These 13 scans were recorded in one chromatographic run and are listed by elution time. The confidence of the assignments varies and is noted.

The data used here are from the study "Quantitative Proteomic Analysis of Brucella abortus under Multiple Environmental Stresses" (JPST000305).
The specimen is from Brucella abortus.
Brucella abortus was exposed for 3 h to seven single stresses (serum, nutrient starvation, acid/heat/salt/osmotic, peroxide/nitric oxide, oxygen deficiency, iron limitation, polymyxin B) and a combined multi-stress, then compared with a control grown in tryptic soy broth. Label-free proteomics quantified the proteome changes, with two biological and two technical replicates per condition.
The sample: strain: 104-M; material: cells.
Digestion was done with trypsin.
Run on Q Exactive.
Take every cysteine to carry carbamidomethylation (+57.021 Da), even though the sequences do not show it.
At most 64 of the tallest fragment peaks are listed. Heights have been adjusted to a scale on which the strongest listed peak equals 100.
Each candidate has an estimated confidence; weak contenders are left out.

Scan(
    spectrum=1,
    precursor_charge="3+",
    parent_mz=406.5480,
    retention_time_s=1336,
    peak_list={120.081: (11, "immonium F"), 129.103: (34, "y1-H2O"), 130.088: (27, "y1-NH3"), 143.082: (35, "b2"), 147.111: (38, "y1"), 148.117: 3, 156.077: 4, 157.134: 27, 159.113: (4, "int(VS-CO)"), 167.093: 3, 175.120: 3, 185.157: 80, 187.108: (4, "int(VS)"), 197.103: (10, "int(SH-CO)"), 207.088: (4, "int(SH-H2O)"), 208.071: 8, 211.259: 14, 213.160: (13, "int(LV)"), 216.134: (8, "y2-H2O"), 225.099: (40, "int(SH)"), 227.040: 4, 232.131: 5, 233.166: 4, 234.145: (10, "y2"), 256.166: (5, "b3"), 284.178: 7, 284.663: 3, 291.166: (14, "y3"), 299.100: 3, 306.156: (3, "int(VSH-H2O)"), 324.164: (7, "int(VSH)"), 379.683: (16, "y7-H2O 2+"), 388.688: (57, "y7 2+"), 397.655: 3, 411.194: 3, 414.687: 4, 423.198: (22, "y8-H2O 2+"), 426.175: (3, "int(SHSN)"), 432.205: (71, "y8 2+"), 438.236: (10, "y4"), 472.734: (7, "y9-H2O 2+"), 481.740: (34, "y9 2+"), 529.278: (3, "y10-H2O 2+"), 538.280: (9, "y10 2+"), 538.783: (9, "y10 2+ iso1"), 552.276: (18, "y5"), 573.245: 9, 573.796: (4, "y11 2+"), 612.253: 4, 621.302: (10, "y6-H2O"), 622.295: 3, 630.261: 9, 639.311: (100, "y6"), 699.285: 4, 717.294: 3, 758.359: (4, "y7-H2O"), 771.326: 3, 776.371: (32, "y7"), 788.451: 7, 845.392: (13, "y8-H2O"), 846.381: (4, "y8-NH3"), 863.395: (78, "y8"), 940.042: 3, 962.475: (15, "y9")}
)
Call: AALVSHSNFGSK 0.99
Elemental formula: C53H84N16O17
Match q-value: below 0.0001
Protein: MaeB, NADP-dependent malic enzyme (maeB, Q57DB2)
Observed mass: 1216.622 Da
Residues whose order the peaks leave open: none

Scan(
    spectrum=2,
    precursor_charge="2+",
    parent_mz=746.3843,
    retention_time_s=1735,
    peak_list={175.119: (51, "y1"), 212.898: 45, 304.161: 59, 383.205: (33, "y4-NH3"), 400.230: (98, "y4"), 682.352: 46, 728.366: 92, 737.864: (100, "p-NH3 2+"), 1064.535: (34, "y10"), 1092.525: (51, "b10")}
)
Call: RAEASTVTFEPGAR 0.60; alternatively other 0.40
Observed mass: 1490.754 Da

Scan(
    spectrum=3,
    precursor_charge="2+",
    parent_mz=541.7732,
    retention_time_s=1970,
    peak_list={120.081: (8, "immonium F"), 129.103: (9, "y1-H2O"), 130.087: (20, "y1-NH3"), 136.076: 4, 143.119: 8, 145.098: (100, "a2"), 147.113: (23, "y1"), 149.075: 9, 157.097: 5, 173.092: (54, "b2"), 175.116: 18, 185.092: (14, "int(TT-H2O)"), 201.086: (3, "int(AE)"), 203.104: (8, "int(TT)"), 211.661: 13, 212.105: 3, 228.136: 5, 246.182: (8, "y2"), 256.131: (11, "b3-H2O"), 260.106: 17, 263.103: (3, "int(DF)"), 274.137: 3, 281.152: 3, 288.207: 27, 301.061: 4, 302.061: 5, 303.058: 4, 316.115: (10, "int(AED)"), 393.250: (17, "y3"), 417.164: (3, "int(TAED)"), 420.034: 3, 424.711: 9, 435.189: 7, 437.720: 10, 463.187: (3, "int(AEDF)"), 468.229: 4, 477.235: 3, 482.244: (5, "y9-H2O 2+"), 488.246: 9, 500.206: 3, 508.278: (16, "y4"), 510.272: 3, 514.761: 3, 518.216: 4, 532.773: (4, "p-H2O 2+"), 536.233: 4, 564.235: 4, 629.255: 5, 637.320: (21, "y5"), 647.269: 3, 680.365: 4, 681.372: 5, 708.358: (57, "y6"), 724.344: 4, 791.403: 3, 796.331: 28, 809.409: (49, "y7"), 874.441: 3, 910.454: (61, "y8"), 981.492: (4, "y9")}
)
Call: TATTAEDFVK 0.99
Elemental formula: C47H75N11O18
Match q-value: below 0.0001
Protein: Sensory box/GGDEF domain/EAL domain protein (BruAb1_0503, Q57EP0)
Observed mass: 1081.532 Da
Residues whose order the peaks leave open: none

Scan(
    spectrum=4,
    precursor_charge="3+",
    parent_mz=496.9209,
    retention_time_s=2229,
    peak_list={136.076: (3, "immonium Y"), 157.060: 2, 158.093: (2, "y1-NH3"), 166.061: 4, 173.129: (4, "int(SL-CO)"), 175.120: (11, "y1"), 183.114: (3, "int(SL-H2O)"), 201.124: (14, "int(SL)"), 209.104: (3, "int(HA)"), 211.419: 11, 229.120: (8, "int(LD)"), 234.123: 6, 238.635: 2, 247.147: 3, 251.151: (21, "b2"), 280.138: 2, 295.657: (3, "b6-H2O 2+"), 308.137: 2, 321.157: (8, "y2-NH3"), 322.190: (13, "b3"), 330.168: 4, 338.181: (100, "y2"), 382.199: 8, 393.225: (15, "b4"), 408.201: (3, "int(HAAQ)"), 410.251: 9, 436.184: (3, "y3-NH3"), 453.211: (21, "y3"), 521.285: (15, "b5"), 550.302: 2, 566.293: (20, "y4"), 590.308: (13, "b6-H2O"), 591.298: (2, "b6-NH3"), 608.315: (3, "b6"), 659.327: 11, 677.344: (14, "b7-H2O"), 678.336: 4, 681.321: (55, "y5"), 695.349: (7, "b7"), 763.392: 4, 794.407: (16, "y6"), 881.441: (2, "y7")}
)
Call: IHAAQSSLDIDYR 0.99
Elemental formula: C64H101N19O22
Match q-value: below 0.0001
Protein: Ubiquinone biosynthesis O-methyltransferase (ubiG, Q2YLN5)
Observed mass: 1487.741 Da
Residues whose order the peaks leave open: I1-H2

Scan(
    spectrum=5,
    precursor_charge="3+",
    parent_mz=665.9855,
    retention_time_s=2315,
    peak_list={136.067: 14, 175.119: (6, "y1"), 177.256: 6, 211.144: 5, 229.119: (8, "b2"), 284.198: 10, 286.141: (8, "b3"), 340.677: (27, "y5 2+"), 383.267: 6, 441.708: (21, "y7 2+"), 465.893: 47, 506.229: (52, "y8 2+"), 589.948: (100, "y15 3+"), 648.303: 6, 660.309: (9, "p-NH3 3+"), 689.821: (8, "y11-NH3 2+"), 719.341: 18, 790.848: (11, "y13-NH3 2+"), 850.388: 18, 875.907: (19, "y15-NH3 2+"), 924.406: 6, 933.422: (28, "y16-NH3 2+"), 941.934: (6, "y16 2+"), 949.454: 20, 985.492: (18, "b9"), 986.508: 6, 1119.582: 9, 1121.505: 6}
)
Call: IDGISDLRDESDREGYR 0.90
Elemental formula: C81H130N26O33
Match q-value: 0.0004
Protein: DNA gyrase subunit A (gyrA, Q57D40)
Observed mass: 1994.935 Da
Residues whose order the peaks leave open: I4-D9, S11-D12, R13-Y16

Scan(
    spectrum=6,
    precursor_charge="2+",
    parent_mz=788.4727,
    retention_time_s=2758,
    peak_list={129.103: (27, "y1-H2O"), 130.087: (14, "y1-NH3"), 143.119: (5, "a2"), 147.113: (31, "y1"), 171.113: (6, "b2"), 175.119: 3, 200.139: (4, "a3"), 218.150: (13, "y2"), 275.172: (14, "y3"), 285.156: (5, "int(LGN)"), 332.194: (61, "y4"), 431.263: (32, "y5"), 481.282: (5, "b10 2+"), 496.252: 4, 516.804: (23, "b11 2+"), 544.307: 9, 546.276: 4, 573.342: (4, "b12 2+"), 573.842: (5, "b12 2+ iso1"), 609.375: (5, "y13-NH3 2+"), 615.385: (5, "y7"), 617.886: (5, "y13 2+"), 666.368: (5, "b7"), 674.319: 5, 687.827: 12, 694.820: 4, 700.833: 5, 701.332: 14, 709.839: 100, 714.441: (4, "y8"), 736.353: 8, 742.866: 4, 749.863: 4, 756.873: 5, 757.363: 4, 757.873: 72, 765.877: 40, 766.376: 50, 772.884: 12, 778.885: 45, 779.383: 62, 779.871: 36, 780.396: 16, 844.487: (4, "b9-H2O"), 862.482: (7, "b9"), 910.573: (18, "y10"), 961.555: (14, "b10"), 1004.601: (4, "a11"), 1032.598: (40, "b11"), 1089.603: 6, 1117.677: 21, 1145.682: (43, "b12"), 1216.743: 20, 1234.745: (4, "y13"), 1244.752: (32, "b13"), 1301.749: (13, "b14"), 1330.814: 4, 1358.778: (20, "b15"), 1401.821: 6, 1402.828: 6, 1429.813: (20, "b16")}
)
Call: GLGNPARPVVAIVGGAK 0.99
Elemental formula: C70H122N22O19
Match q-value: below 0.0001
Protein: Phosphoglycerate kinase (pgk, Q9L560)
Observed mass: 1574.931 Da
Residues whose order the peaks leave open: G1-L2, G3-N4, P5-R7, P8-V9

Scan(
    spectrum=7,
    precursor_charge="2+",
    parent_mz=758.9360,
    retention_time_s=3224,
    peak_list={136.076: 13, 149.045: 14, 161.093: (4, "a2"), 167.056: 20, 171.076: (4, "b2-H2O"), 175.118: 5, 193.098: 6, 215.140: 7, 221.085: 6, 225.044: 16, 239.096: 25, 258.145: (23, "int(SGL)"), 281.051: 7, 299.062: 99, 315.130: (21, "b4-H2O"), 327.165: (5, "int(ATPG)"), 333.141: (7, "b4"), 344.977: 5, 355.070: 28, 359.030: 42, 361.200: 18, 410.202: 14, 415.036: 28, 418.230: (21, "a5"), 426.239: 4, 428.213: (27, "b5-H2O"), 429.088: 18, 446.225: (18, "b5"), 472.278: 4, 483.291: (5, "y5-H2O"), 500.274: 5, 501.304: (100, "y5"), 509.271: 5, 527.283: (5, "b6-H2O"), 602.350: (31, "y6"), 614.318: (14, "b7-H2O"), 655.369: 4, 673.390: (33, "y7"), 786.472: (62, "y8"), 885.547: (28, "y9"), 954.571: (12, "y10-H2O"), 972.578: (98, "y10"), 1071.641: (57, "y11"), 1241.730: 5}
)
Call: TSSGLVSVLATPGTVK 0.99
Elemental formula: C66H117N17O23
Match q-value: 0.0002
Protein: Glutamate racemase (murI, Q57CU6)
Observed mass: 1515.857 Da
Residues whose order the peaks leave open: T1-G4, P12-K16

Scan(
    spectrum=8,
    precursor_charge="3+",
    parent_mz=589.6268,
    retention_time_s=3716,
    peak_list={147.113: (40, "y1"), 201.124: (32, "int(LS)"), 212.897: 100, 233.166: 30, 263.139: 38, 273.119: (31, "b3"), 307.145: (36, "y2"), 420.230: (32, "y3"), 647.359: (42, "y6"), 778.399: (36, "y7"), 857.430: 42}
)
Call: GNTLSLSGCVMGGLICK 0.90
Elemental formula: C72H127N21O24S3
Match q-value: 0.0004
Protein: DUF2147 domain-containing protein (BruAb1_0646, Q57EB3)
Observed mass: 1765.859 Da
Residues whose order the peaks leave open: G1-T3, L4-V10, G12-L14

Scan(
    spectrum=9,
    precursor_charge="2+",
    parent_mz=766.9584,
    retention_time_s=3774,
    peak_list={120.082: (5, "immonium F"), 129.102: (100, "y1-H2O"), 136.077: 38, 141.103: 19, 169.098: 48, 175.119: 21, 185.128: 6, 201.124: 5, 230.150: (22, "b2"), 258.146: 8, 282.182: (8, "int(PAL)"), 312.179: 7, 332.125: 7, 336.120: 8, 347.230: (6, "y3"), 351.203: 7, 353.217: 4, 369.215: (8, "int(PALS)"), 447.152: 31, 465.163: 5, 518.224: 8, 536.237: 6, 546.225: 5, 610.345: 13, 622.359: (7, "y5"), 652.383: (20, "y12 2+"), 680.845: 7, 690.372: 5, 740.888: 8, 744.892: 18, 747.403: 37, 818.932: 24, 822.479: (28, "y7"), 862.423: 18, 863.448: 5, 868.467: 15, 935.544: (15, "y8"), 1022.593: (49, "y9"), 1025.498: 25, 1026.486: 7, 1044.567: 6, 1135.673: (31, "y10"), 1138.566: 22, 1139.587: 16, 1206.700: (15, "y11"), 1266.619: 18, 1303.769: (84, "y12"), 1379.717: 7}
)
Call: TKPALSLSLFQSLK 0.99
Elemental formula: C71H121N17O20
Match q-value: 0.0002
Protein: Phenylalanine--tRNA ligase beta subunit (pheT, Q57AD9)
Observed mass: 1531.902 Da
Residues whose order the peaks leave open: T1-K2, S8-L9, F10-Q11, S12-K14
Further peaks fit a co-eluting peptide: EGYDVVGVTLQLYDHGAAVHR, charge 3, m/z 767.06; its peaks: 175.12 y1; 312.18 y2; 465.16 b4; 610.35 y6; 747.40 y7; 862.42 y8; 1025.50 y9; 1379.72 y12

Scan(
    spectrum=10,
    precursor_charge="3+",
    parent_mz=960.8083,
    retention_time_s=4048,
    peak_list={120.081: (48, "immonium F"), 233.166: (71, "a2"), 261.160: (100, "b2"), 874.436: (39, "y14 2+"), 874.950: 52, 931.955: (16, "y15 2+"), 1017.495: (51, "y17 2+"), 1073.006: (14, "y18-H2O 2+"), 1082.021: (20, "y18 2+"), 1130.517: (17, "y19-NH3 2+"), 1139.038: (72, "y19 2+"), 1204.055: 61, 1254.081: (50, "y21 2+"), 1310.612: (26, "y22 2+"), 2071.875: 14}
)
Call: IFLTENENGDSLCLRPEFTIPVCR 0.90
Elemental formula: C125H198N34O40S2
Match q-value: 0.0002
Protein: ATP phosphoribosyltransferase regulatory subunit (hisZ, Q579Q7)
Observed mass: 2879.403 Da
Residues whose order the peaks leave open: I1-F2, T4-E5, N8-G9, S11-R24

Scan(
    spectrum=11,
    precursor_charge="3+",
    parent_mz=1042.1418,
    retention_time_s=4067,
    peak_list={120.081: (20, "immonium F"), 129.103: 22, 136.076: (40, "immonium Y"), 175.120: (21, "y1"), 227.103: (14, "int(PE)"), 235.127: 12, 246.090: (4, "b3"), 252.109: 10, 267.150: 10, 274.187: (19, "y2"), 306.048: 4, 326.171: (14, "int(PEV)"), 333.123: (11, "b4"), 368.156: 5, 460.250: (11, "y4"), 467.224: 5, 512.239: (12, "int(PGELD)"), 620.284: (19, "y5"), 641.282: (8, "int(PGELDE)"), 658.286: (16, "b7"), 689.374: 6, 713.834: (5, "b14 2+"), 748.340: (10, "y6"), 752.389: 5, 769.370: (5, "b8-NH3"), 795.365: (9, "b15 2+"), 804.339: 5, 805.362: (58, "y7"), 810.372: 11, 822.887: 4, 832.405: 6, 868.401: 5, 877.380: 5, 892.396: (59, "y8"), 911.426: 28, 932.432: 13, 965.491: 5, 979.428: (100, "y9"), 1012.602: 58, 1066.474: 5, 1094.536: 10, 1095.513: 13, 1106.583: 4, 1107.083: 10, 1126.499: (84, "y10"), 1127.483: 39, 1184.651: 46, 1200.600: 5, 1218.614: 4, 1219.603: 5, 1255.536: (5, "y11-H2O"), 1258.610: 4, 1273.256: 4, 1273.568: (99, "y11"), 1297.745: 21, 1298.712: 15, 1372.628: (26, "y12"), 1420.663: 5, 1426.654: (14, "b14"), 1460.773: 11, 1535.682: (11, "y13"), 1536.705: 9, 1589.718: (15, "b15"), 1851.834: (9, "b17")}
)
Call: GGMSPEVKPGELDEYYVFFSSGQCGEVR 0.99
Elemental formula: C137H202N34O46S2
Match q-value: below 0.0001
Protein: Nitrous-oxide reductase (nosZ, Q576Z2)
Observed mass: 3123.404 Da
Residues whose order the peaks leave open: G1-M3, P5-V7, K8-E14, G25-E26

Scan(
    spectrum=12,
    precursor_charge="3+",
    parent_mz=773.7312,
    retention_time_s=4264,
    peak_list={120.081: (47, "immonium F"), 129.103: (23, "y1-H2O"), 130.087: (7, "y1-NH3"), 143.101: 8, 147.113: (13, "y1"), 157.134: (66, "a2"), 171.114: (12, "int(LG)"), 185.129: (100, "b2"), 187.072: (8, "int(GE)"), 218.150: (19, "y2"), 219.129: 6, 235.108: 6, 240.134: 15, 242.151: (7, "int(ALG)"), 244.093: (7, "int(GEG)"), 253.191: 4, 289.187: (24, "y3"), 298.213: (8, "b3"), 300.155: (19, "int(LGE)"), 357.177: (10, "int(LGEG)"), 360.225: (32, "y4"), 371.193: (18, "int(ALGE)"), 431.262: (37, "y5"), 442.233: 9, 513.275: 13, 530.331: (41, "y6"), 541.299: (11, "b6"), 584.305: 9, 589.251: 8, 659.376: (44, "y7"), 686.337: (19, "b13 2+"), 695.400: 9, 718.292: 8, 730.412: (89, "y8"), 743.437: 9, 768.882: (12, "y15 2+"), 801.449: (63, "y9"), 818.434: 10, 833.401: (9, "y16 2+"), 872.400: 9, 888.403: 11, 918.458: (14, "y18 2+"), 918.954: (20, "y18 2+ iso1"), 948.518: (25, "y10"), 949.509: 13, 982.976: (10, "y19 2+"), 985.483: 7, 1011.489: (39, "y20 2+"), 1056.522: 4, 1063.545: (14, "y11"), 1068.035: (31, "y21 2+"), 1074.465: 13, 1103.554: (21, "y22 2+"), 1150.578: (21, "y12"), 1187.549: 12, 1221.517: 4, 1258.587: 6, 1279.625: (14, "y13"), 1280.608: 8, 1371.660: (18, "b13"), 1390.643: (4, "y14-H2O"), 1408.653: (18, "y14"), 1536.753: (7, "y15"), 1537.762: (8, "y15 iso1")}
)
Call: IALGEGIEKEESDFAAEVAAAAK 0.99
Elemental formula: C101H163N25O37
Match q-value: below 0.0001
Protein: Elongation factor Ts (tsf, Q57CX8)
Observed mass: 2318.172 Da
Residues whose order the peaks leave open: none

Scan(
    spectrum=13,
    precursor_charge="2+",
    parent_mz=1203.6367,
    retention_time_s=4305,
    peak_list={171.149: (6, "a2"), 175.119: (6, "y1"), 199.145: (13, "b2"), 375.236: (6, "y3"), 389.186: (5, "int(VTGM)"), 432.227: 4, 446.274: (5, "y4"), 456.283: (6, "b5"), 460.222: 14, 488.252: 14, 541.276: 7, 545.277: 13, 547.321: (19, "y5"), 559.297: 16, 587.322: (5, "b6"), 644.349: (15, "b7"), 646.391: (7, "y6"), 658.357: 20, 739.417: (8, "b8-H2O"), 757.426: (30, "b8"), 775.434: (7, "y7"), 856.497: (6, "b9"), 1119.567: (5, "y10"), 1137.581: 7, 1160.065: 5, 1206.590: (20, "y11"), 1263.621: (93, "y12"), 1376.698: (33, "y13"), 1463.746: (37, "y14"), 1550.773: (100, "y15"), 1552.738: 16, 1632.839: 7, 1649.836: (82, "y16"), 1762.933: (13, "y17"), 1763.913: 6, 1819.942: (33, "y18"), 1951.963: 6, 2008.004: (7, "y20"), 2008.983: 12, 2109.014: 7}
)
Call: VVVTGMGIVSSIGSNTEEVTASLR 0.99
Elemental formula: C101H176N28O37S
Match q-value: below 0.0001
Protein: 3-oxoacyl-[acyl-carrier-protein] synthase 1 (fabB, Q57A94)
Observed mass: 2405.259 Da
Residues whose order the peaks leave open: V3-T4, N15-E17, S22-L23